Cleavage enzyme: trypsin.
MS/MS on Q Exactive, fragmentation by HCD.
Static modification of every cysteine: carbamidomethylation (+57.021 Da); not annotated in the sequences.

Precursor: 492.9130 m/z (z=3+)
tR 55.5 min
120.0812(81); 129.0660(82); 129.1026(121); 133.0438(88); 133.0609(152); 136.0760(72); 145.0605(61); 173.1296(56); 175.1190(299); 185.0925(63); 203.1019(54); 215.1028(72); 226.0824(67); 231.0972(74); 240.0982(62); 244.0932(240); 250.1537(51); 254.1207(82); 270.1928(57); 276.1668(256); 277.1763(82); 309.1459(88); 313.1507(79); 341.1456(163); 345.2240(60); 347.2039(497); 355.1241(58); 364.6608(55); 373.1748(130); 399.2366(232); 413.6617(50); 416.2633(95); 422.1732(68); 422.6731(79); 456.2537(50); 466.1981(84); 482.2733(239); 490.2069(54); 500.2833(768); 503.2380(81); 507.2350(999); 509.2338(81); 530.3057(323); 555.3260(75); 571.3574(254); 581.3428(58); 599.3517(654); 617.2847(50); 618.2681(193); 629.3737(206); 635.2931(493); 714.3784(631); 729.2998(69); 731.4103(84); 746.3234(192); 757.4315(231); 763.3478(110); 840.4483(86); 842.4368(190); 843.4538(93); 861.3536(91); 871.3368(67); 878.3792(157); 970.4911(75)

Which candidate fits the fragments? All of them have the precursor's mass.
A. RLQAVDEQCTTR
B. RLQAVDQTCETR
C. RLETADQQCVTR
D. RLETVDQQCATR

The answer is RLETVDQQCATR, option D.

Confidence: very high
Ions assigned:
immonium C(cam): 133.0438
y1: 175.1190
int. ET-CO: 203.1019
int. VD: 215.1028
int. ET: 231.0972
int. DQ: 244.0932
y4²⁺: 254.1207
b2: 270.1928
y2: 276.1668
y5-H2O²⁺: 309.1459
y3: 347.2039
y6-H2O²⁺: 373.1748
b3: 399.2366
b4-H2O: 482.2733
y4-NH3: 490.2069
b4: 500.2833
y4: 507.2350
a5: 571.3574
b5-H2O: 581.3428
b5: 599.3517
y5-H2O: 617.2847
y5-NH3: 618.2681
y5: 635.2931
b6: 714.3784
y6-NH3: 746.3234
y6: 763.3478
b7: 842.4368
y7-NH3: 861.3536
y7: 878.3792
b8: 970.4911